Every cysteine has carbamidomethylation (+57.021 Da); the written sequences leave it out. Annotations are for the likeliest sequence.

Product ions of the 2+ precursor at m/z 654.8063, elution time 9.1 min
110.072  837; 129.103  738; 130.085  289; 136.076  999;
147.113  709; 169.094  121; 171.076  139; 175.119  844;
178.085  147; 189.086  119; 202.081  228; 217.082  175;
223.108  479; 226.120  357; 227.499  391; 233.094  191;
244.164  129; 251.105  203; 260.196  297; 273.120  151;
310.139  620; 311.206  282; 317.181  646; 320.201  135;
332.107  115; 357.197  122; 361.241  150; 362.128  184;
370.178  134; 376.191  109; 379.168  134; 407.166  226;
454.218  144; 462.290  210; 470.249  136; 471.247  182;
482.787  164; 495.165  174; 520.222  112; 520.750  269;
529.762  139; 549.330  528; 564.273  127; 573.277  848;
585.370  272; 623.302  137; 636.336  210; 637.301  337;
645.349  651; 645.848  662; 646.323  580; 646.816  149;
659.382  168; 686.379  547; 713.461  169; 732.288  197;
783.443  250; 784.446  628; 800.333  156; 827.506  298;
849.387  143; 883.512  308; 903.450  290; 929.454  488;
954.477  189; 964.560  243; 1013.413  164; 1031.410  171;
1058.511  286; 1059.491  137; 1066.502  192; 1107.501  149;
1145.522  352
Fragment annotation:
* 147.113 = y1
* 260.196 = y2
* 361.241 = y3
* 462.290 = y4
* 549.330 = y5
* 686.379 = y6
* 929.454 = y8
* 1058.511 = y9
* 529.762 = y9^2
* 1145.522 = y10
* 573.277 = y10^2
* 251.105 = b2
* 495.165 = b4
* 129.103 = y1-H2O
* 130.085 = y1-NH3
* 520.750 = y9-H2O^2
* 564.273 = y10-H2O^2
* 233.094 = b2-H2O
* 362.128 = b3-H2O
* 1031.410 = b9-H2O
* 223.108 = a2
* 332.107 = internal SED
* 110.072 = immonium H
* 136.076 = immonium Y
Match: YSEDQHSTTLK (99%)
Modifications: none
Monoisotopic mass: 1307.5994 Da
Precursor mass error: -1.0 ppm
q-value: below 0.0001
Source protein: Nesprin-2 (SYNE2, F1MF78)
Position in protein: 4344-4354
Precursor neutral mass: 1307.598 Da
Order not shown by the fragments: none

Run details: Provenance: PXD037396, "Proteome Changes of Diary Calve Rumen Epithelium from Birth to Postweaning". The material is from Bos taurus. Sample conditions: strain: Holstein; material: rumen epithelium. The proteins had been digested by trypsin. Instrument: Q Exactive HF (fragmentation by HCD).